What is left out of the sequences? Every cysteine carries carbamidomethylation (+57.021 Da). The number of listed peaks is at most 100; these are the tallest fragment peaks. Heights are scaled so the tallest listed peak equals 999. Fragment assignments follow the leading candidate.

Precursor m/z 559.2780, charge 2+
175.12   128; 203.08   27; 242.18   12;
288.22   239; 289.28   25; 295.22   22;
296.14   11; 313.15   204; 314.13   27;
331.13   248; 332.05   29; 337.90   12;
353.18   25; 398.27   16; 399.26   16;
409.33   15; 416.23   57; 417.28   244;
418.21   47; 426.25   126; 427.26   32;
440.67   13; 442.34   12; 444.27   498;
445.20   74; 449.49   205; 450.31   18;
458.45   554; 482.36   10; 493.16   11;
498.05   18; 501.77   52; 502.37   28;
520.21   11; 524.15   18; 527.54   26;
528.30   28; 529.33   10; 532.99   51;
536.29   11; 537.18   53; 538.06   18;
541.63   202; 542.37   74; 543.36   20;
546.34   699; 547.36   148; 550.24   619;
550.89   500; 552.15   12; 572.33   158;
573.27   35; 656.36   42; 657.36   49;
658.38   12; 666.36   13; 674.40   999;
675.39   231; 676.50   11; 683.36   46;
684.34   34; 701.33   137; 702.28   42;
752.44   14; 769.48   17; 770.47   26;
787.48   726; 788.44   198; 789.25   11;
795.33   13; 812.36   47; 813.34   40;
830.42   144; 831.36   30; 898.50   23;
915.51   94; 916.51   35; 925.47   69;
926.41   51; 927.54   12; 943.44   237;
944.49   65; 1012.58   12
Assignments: 288.22: y(2) | 417.28: y(3) | 546.34: y(4) | 674.40: y(5) | 787.48: y(6) | 915.51: y(7) | 458.45: y(7)++ | 501.77: y(8)++ | 203.08: b(2) | 331.13: b(3) | 444.27: b(4) | 572.33: b(5) | 701.33: b(6) | 830.42: b(7) | 943.44: b(8) | 528.30: y(4)-H2O | 656.36: y(5)-H2O | 657.36: y(5)-NH3 | 770.47: y(6)-NH3 | 898.50: y(7)-NH3 | 449.49: y(7)-H2O++ | 313.15: b(3)-H2O | 426.25: b(4)-H2O | 683.36: b(6)-H2O | 812.36: b(7)-H2O | 925.47: b(8)-H2O | 416.23: a(4) | 175.12: y(1) or a(2) | 550.24: p-H2O++ | 418.21: y(3) isotope | 445.20: b(4) isotope | 547.36: y(4) isotope | 573.27: b(5) isotope | 658.38: y(5)-NH3 isotope | 675.39: y(5) isotope | 702.28: b(6) isotope | 788.44: y(6) isotope | 831.36: b(7) isotope | 916.51: y(7) isotope | 944.49: b(8) isotope
Best candidate: DSQLQEELR
Certainty: secure
PTMs: none

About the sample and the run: Experimental condition: run type: standard; material: synthetic tryptic peptide pool. The mass spectrometer used was Orbitrap Fusion ETD, with CID as the fragmentation method. The fragment scans are low resolution (about ±0.5 m/z). Source: synthetic peptides.